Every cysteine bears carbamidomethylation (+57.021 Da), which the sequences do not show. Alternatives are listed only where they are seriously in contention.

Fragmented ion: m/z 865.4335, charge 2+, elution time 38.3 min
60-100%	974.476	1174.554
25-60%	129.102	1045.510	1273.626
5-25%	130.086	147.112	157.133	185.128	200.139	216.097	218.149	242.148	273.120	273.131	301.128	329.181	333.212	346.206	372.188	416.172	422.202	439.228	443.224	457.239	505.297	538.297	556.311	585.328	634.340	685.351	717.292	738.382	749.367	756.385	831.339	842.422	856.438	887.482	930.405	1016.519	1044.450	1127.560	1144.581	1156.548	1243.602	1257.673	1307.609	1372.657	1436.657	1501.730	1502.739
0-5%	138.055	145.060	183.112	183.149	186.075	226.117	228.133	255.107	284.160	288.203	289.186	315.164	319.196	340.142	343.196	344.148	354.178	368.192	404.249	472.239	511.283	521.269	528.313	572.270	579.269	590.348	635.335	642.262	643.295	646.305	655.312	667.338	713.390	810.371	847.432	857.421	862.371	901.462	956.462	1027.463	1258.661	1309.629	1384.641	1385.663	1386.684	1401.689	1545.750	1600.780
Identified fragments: 147.112: y1, 333.212: y3, 404.249: y4, 505.297: y5, 634.340: y6, 749.367: y7, 974.476: y9, 1045.510: y10, 1174.554: y11, 1273.626: y12, 1401.689: y13, 185.128: b2, 242.148: b3, 329.181: b4, 457.239: b5, 556.311: b6, 685.351: b7, 756.385: b8, 129.102: y1-H2O, 130.086: y1-NH3, 956.462: y9-H2O, 1156.548: y11-H2O, 579.269: y11-NH3²⁺, 439.228: b5-H2O, 538.297: b6-H2O, 667.338: b7-H2O, 738.382: b8-H2O, 157.133: a2, 528.313: a6, 145.060: int(GS), 200.139: int(QV-CO), 216.097: int(SQ), 226.117: int(PQ), 228.133: int(QV), 255.107: int(GSQ-H2O), 273.120: int(GSQ), 315.164: int(SQV), 372.188: int(GSQV)
Assignment: ALGSQVEAPQDETASVK
Est. probability: 0.99
Chemical formula: C72H120N20O29 | Mass error: -0.3 ppm | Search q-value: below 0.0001 | Source protein: Clustered mitochondria protein homolog (A0A7M7GCA3)
Probable second peptide in the scan: HYTSNNNVNIEGGDINHM[+15.9949]TFTAK/3 at m/z 865.06, with 218.149: y2, 301.128: b2, 319.196: y3, 717.292: b6, 831.339: b7, 930.405: b8, 1044.450: b9, 1307.609: y12

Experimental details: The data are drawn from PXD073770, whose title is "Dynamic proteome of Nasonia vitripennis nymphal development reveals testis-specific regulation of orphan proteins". Derived from Nasonia vitripennis. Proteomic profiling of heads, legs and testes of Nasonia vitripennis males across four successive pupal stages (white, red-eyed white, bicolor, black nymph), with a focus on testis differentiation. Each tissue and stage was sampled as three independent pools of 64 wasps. Peptides were generated by digestion with trypsin. Spectra were acquired on Q Exactive HF.